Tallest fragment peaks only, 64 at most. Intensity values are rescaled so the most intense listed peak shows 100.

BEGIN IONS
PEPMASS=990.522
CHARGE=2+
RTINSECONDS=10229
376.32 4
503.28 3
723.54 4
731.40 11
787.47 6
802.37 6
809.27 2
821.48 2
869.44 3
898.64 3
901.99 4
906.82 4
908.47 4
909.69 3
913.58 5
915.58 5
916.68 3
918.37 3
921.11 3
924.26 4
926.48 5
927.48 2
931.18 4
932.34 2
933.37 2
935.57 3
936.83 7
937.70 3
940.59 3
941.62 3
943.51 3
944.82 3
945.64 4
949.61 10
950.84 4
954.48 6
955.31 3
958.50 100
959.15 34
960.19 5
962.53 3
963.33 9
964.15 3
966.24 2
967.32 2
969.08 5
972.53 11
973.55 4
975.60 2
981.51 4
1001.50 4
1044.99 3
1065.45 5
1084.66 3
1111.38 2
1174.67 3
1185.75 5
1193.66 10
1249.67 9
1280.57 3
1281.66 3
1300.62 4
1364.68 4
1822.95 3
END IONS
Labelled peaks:
- y1, 376.32
- y4, 787.47
- y6, 1065.45
- y8, 1249.67
- y9, 1364.68
- b3, 503.28
- b5, 731.40
- b6, 802.37
- b7, 915.58
- b9, 1193.66
- p-H2O(2+), 981.51
- b7 M+1, 916.68
Call: (+229.16)-TATIDAIYDM(+15.99)YTK(+229.16), fairly confident
Modified residues: a TMT 6/10/11-plex tag on the N-terminus, oxidation on M10 and a TMT 6/10/11-plex tag on K13
Elemental formula: C83[13C]8H144N16[15N]2O28S
Monoisotopic mass: 1979.0327 Da
Protein match: Glycolipid transfer protein (Gltp, Q9JL62)
Position in protein: 188-200
Protein's organism: Mus musculus
Precursor neutral mass: 1979.029 Da
Residues whose order the peaks leave open: T1-T3, Y8-D9, M10-T12

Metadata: Sample from Mus musculus. Proteolysis was carried out with trypsin. Instrument: Orbitrap Fusion Lumos (fragmentation by CID). Fragments were measured at unit resolution, so match them within 0.5 m/z.